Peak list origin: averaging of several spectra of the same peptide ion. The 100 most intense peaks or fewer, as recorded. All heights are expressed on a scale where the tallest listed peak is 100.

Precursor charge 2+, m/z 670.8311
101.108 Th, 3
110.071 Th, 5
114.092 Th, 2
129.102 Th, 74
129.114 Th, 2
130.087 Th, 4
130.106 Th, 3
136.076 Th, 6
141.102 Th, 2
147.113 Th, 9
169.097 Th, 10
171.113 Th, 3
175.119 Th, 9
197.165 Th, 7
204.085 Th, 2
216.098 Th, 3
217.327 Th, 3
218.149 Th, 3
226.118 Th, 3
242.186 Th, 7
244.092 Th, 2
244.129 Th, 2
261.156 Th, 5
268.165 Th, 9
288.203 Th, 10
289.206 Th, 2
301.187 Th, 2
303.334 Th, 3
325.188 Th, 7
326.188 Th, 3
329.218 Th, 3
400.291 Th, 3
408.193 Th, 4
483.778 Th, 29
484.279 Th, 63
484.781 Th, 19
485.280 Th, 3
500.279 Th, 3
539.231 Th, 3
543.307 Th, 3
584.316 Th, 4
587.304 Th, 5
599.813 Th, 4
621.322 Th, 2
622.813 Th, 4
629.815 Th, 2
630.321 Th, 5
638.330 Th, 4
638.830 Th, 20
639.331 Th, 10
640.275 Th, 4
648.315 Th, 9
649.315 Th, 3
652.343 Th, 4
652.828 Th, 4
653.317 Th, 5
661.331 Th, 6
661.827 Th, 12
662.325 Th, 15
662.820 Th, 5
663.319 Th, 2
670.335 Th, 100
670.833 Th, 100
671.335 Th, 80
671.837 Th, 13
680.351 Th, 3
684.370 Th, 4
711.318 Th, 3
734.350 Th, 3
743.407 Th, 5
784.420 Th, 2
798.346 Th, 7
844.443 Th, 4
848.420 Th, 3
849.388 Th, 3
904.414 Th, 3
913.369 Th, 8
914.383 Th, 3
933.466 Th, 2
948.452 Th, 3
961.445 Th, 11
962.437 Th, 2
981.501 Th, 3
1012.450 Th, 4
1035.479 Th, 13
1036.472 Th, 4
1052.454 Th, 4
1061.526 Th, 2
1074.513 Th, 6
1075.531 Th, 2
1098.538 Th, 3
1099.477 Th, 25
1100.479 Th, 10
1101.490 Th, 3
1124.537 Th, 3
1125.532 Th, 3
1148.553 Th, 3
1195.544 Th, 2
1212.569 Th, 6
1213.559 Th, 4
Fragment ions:
147.113 → y1
261.156 → y2
408.193 → y3
539.231 → y4
640.275 → y5
711.318 → y6
798.346 → y7
913.369 → y8
1012.450 → y9
1099.477 → y10
1212.569 → y11
242.186 → b2
329.218 → b3
543.307 → b5
933.466 → b9
129.102 → y1-H2O
130.087 → y1-NH3
244.129 → y2-NH3
734.350 → y7-CH4SO
849.388 → y8-CH4SO
948.452 → y9-CH4SO
1035.479 → y10-CH4SO
1148.553 → y11-CH4SO
1195.544 → y11-NH3
684.370 → b7-NH3
784.420 → b8-H2O
101.108 → a1
638.830 → prec-CH4SO++
661.827 → prec-H2O++
662.325 → prec-NH3++
670.833 → prec++
130.106 → y1-H2O iso1
639.331 → prec-CH4SO++ iso1
662.820 → prec-NH3++ iso1
663.319 → prec-NH3++ iso2
671.335 → prec++ iso1
671.837 → prec++ iso2
914.383 → y8 iso1
1036.472 → y10-CH4SO iso1
1100.479 → y10 iso1
1101.490 → y10 iso2
1213.559 → y11 iso1
Likeliest peptide: KISVDSATMM[Oxidation]NK, 0.95
Modifications: oxidation on M10; Monoisotopic mass: 1339.6476 Da; Residues the ladder does not order: none

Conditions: The biological source of the sample is Escherichia coli. Fragment ions were generated by HCD.